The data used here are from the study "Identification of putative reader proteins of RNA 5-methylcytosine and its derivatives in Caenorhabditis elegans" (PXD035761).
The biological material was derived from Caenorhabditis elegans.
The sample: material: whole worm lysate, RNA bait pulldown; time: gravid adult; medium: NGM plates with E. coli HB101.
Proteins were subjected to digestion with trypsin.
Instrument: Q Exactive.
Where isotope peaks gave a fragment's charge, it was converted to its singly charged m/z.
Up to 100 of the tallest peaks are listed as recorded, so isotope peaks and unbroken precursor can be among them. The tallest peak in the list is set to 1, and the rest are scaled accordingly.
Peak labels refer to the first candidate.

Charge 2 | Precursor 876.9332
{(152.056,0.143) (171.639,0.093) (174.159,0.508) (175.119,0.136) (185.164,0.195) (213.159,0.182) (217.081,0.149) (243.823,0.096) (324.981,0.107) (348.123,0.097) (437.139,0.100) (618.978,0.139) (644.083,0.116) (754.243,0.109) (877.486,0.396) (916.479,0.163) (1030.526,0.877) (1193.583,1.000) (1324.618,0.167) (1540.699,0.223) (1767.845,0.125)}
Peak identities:
  175.119 y1
  916.479 y8
  1030.526 y9
  1193.583 y10
  1324.618 y11
  1540.699 y13
  213.159 b2
  185.164 a2
  217.081 int(DT)
  348.123 int(DTM)
Peptide candidates:
  IVDTMYNATNNELVR: 90%
Modifications: none | Calculated monoisotopic mass: 1751.8512 Da | Mass error: +0.3 ppm | Cleavages seen: 6 of 14 | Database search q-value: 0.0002 | Protein match: Small ribosomal subunit protein eS8 (rps-8, P48156) | Residues: 78-92 | Taxon: Caenorhabditis elegans | Order not fixed by the main ion series: I1-V2, D3-T4, A8-V14